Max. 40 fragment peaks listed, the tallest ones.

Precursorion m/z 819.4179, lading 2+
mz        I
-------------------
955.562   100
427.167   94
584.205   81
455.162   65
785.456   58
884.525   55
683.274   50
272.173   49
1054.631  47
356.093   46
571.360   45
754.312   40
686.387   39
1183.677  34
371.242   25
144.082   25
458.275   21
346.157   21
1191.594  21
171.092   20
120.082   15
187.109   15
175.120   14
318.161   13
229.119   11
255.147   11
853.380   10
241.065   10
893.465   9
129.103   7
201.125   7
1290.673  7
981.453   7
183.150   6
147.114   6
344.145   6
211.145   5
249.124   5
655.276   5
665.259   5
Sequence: C(pyrocam)PDVEVAVVDISVPR (75%)
Precursor neutral mass: 1636.821 Da
Peak assignments: y1 175.120 | y2 272.173 | y3 371.242 | y4 458.275 | y5 571.360 | y6 686.387 | y7 785.456 | y8 884.525 | y9 955.562 | y10 1054.631 | y11 1183.677 | b2 241.065 | b3 356.093 | b4 455.162 | b5 584.205 | b6 683.274 | b7 754.312 | b8 853.380 | y2-NH3 255.147 | b6-H2O 665.259 | a4 427.167 | a6 655.276 | internal SV 187.109 | internal IS 201.125 | internal VE 229.119 | internal DVE 344.145

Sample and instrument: The origin of the sample is Arabidopsis thaliana. Conditions of this sample: strain: Col-0; genotype: wild type; material: seedlings (cotyledons); treatment: lincomycin; time: 6 days after sowing; extract: soluble protein fraction. The digesting enzyme was trypsin. Spectra from Q Exactive.